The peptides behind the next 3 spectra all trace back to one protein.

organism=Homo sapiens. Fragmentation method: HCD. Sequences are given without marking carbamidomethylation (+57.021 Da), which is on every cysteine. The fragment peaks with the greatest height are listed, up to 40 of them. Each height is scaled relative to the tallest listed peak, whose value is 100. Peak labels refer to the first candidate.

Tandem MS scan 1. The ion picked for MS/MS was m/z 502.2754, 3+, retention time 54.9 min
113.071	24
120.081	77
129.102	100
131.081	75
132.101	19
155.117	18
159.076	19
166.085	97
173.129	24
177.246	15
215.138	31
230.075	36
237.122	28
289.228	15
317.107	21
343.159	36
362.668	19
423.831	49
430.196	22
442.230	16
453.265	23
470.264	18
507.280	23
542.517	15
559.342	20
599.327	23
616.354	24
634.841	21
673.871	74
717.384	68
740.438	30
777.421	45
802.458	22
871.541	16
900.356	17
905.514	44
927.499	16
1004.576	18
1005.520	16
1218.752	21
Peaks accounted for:
166.09 y1+
237.12 y2+
507.28 y5+
777.42 y8+
905.51 y9+
453.27 y9++
1004.58 y10+
559.34 y11++
616.35 y12++
673.87 y13++
717.38 y14++
159.08 b2+
599.33 b12++
634.84 b13++
131.08 a2+
230.08 internal DN
317.11 internal SDN
343.16 internal DNL
442.23 internal DNLV
120.08 F immonium
Peptide call: ASDNLVKAAQKAAAF
Confidence in the match: 0.99

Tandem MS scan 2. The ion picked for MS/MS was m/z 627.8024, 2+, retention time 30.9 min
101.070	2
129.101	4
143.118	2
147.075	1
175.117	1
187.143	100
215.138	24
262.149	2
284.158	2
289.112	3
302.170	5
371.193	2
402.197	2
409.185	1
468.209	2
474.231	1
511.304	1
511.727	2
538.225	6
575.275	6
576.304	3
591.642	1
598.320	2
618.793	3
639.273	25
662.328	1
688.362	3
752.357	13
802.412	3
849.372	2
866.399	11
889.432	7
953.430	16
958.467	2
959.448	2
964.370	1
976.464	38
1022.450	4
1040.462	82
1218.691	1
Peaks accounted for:
175.12 y1+
262.15 y2+
409.19 y3+
538.23 y4+
639.27 y5+
752.36 y6+
866.40 y7+
953.43 y8+
1040.46 y9+
215.14 b2+
302.17 b3+
474.23 y4-CH4SO+
575.28 y5-CH4SO+
688.36 y6-CH4SO+
849.37 y7-NH3+
889.43 y8-CH4SO+
468.21 y8-H2O++
976.46 y9-CH4SO+
1022.45 y9-H2O+
511.73 y9-H2O++
284.16 b3-H2O+
371.19 b4-H2O+
598.32 b6-H2O+
187.14 a2+
618.79 prec-H2O++
289.11 internal SSN
402.20 internal ISSN
Peptide call: TISSNLTEM[+15.9949]SR
Confidence in the match: 0.99

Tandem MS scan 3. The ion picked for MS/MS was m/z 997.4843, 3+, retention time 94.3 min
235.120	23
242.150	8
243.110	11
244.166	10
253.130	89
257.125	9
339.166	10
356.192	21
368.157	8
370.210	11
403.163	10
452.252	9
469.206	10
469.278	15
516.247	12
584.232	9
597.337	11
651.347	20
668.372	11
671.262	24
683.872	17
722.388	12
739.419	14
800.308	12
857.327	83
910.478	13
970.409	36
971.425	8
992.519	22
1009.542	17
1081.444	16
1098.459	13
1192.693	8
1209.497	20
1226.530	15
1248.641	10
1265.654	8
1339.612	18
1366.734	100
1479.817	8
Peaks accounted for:
253.13 y2+
368.16 y3+
469.21 y4+
584.23 y5+
671.26 y6+
800.31 y7+
857.33 y8+
970.41 y9+
1098.46 y10+
1226.53 y11+
1339.61 y12+
243.11 b2+
356.19 b3+
469.28 b4+
597.34 b5+
668.37 b6+
739.42 b7+
910.48 b9+
1009.54 b10+
1265.65 b13+
235.12 y2-H2O+
1081.44 y10-NH3+
1209.50 y11-NH3+
339.17 b3-NH3+
452.25 b4-NH3+
651.35 b6-NH3+
722.39 b7-NH3+
992.52 b10-NH3+
1248.64 b13-NH3+
242.15 internal LQ
257.13 internal QQ
370.21 internal LQQ
Peptide call: QNLLQAAGNVGQASGELLQQIGESDTDPH
Confidence in the match: 0.99

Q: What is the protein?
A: Talin-1 (TLN1, Q9Y490).